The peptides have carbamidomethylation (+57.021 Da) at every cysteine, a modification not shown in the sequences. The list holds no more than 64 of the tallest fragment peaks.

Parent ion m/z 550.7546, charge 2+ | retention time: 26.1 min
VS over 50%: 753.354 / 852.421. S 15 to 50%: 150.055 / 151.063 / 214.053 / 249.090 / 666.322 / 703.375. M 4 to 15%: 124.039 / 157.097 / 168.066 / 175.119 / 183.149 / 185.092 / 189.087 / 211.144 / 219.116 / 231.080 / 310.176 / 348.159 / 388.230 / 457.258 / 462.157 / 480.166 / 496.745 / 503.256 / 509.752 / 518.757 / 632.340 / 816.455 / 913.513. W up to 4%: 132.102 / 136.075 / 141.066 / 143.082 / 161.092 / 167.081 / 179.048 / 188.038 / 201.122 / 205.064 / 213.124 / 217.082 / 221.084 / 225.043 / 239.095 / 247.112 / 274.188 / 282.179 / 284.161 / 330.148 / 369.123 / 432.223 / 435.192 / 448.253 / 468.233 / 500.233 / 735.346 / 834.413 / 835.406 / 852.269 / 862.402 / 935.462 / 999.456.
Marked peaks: {"175.119": "y1 +R", "274.188": "y2 +V", "388.230": "y3 +N", "503.256": "y4 +D", "666.322": "y5 +Y", "753.354": "y6 +S", "852.421": "y7 +V", "999.456": "y8 +M(ox)", "500.233": "y8++", "249.090": "b2 +TM(ox)", "348.159": "b3 +V", "435.192": "b4 +S", "735.346": "y6-H2O", "834.413": "y7-H2O", "935.462": "y8-CH4SO", "468.233": "y8-CH4SO++", "185.092": "b2-CH4SO", "231.080": "b2-H2O", "284.161": "b3-CH4SO", "330.148": "b3-H2O", "518.757": "parent-CH4SO++", "219.116": "int M(ox)V-CO", "247.112": "int M(ox)V", "136.075": "Y immonium"}
What it could be:
#1 TM(ox)VSYDNVR (confident)
Bonds covered: 8 of 8 | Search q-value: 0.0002 | Source protein: chitinase (AO090003000680, Q2UKT7) | Protein's organism: Aspergillus oryzae | Observed mass: 1099.495 Da | Order taken from the database: none

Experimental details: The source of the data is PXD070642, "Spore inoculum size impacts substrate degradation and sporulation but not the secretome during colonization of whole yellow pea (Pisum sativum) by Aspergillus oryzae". The study's record names Lathyrus oleraceus and Aspergillus oryzae RIB40. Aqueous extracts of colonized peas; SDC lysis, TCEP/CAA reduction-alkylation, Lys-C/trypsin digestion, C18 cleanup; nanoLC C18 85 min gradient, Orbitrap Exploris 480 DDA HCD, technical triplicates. Conditions of this sample: material: aqueous extract of colonized pea; time: 7 days; medium: whole yellow pea (solid-state fermentation). Enzymatic digestion was performed using trypsin. Instrument | Orbitrap Exploris 480.